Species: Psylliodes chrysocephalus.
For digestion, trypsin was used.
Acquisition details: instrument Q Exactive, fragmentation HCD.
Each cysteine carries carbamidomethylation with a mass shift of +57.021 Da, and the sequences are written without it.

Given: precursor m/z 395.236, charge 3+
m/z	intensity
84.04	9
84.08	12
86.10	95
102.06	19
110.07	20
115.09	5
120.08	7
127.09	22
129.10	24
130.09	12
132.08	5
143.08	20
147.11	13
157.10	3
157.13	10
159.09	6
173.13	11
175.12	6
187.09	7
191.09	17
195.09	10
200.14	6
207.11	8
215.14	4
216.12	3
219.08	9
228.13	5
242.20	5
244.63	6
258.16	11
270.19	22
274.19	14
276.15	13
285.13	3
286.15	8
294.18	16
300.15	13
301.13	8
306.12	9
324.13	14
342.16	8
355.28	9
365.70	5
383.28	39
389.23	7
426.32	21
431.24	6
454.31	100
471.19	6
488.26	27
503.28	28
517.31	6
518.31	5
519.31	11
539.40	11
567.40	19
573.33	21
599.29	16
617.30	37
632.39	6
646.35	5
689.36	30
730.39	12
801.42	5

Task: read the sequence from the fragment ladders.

The precursor ion at m/z 395.236 carries charge 3+, so its neutral mass is 1182.686 Da.

The y series is read from the C-terminus and starts from water plus a proton (19.018):
y1 147.11: +128.09 = K
y2 294.18: +147.07 = F
y3 431.24: +137.06 = H
y4 488.26: +57.02 = G
y5 617.30: +129.04 = E
y6 730.39: +113.09 = L/I
y7 801.42: +71.03 = A
MH+ exceeds the last y ion by 382.27, corresponding to a stretch of undetermined residues

Beginning at a proton (1.007), read the b ions from the N-terminus:
b2 270.19: +269.18 = perhaps L/I + R (order unknown)
b3 383.28: +113.09 = L/I
b4 454.31: +71.03 = A
b5 567.40: +113.09 = L/I

Reading, N- to C-terminus: (269.18 Da)LALEGHFK (unresolved stretches are given as masses). Each L may be isoleucine.

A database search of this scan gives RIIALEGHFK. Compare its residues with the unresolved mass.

269.18 Da is RI, whose residues add up to 269.185.
Its calculated mass is 1182.687 Da, and the precursor gives 1182.686.

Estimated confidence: 99%
Ion assignments: 147.11 -> y(1), 294.18 -> y(2), 431.24 -> y(3), 216.12 -> y(3)^2, 488.26 -> y(4), 244.63 -> y(4)^2, 617.30 -> y(5), 730.39 -> y(6), 365.70 -> y(6)^2, 801.42 -> y(7), 270.19 -> b(2), 383.28 -> b(3), 454.31 -> b(4), 567.40 -> b(5), 129.10 -> y(1)-H2O, 130.09 -> y(1)-NH3, 599.29 -> y(5)-H2O, 300.15 -> y(5)-H2O^2, 127.09 -> b(2)-NH3^2, 242.20 -> a(2), 355.28 -> a(3), 426.32 -> a(4), 539.40 -> a(5), 389.23 -> p-H2O^3, 195.09 -> internal GH, 285.13 -> internal HF, 306.12 -> internal EGH-H2O, 324.13 -> internal EGH, 342.16 -> internal GHF, 471.19 -> internal EGHF, 84.04 -> immonium E-H2O, 84.08 -> immonium K-NH3, 86.10 -> immonium L/I, 102.06 -> immonium E, 110.07 -> immonium H, 120.08 -> immonium F